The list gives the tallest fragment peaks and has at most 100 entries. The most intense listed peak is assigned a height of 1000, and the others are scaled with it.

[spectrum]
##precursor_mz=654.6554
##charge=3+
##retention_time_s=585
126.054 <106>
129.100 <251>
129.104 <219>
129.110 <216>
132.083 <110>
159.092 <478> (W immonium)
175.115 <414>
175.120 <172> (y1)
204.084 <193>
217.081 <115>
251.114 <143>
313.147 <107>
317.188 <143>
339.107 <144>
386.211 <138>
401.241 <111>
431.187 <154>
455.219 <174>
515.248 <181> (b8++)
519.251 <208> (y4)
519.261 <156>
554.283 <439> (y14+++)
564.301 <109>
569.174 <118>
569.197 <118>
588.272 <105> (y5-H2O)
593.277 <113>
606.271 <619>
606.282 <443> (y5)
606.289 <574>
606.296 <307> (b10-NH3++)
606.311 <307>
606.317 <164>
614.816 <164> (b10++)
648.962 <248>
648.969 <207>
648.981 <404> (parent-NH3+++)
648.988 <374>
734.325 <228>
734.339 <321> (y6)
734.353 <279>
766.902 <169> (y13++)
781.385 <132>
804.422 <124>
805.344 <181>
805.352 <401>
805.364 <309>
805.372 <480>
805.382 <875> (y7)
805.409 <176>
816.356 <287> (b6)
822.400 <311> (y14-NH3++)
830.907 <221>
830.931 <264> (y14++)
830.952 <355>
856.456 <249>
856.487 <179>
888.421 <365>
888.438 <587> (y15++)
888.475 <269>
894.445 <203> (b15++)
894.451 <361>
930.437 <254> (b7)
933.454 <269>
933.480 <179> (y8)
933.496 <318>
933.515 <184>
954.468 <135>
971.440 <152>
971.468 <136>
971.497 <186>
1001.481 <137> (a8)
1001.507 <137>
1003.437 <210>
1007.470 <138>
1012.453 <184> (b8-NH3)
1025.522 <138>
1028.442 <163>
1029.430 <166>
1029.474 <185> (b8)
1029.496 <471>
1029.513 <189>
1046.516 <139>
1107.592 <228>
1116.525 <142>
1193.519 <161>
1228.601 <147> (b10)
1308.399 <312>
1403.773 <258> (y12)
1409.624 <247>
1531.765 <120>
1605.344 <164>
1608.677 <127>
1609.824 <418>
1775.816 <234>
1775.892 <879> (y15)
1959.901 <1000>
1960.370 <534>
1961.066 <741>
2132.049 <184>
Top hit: WDQETRNVKAQSQTDR
Match probability: 99%
Mods: none; Theoretical neutral mass: 1960.9351 Da; Precursor error: +4.7 ppm; Cleavages seen: 12 of 15; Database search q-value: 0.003; Protein match: HLA class I histocompatibility antigen, A alpha chain (HLA-A, P04439); Residues: 84-99; Taxon: Homo sapiens; Precursor neutral mass: 1960.944 Da

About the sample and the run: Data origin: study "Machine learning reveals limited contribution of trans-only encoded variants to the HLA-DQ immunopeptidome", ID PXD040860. The origin of the sample is Homo sapiens. Sample conditions: run type: fraction series; strain: IHW09013; material: HLA-homozygous B lymphoblastoid cells; medium: RPMI with 15% fetal bovine serum and sodium pyruvate; extract: HLA-DQ-bound peptides (SPVL3 antibody affinity eluate); fraction: RP-HPLC fraction 16. The peptides under study were measured in the absence of a protease digestion step. The peptides were measured on TripleTOF 5600.